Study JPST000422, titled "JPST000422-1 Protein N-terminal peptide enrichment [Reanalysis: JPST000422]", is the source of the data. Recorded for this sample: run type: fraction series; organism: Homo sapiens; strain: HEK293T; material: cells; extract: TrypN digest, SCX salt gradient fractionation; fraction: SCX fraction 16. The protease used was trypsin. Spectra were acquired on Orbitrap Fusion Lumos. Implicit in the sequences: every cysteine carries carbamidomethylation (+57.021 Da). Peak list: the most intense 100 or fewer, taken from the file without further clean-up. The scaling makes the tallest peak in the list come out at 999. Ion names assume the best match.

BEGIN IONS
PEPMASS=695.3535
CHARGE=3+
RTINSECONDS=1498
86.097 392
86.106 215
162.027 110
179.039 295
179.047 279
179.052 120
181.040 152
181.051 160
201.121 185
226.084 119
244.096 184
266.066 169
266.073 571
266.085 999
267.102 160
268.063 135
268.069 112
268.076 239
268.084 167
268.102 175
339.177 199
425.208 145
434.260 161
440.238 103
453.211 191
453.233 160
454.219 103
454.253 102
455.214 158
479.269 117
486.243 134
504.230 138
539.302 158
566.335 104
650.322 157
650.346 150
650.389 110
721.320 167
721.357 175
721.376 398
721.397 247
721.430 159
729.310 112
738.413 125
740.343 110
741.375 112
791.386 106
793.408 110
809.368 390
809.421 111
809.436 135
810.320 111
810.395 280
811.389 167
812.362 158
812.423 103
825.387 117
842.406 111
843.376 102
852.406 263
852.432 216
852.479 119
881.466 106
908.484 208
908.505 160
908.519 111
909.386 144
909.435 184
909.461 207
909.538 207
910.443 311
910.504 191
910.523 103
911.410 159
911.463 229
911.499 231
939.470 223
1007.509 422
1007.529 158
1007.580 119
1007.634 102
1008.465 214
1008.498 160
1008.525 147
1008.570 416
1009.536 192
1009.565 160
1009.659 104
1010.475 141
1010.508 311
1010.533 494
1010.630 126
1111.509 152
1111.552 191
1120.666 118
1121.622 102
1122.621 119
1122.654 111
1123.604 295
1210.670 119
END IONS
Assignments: 434.260 is y4 | 650.346 is y6 +SE | 721.376 is y7 +A | 852.406 is y8 +M | 939.470 is y9 +S | 1010.475 is y10 +A | 1111.509 is y11 +T | 244.096 is b2 +EN | 226.084 is b2-H2O | 339.177 is b3-H2O | 729.310 is b7-H2O | 842.406 is b8-H2O | 843.376 is b8-NH3 | 86.097 is L/I immonium
Possible identities:
* ENITSDSLLTASMASESTVK (0.90)
Molecular formula: C85H146N22O36S
Calculated mass: 2082.9991 Da
Share of listed intensity explained: 14%
Cleavages seen: 8 of 19
Residues whose order the peaks leave open: E1-N2, I3-L9, S15-E16, S17-K20